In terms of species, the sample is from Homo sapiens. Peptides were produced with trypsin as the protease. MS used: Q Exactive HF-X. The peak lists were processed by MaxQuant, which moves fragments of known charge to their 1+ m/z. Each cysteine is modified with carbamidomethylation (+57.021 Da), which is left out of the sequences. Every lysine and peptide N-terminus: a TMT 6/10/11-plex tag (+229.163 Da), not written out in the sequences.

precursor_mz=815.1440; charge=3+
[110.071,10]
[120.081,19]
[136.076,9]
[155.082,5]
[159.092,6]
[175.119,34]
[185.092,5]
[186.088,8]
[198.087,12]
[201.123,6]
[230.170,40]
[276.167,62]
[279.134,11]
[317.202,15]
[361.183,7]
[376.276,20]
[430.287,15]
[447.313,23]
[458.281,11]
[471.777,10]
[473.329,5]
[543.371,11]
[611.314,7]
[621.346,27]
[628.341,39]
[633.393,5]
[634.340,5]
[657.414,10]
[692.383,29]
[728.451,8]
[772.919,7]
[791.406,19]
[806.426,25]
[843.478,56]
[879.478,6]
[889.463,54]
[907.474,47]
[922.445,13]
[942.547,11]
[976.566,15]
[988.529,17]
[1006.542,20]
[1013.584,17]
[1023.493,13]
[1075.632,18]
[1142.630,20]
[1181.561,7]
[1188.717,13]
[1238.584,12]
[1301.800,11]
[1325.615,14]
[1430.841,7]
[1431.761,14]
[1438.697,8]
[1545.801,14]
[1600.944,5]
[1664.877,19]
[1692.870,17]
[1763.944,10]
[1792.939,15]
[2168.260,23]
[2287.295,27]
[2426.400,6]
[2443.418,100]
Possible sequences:
  SILNADVAELLVVEKDTR [0.99]
Chemical formula: C102[13C]8H189N25[15N]2O34
Theoretical neutral mass: 2442.4099 Da
Explained intensity: 43%
Bonds covered: 14 of 17
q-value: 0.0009
Species: Homo sapiens
Stretches of unproven order: V13-D16
Explained peaks:
175.119,y1
276.167,y2
976.566,y6
1075.632,y7
1188.717,y8
1301.800,y9
1430.841,y10
1600.944,y12
317.202,b1
430.287,b2
543.371,b3
657.414,b4
728.451,b5
843.478,b6
942.547,b7
1013.584,b8
1142.630,b9
2168.260,b16
2443.418,precursor
230.170,whole tag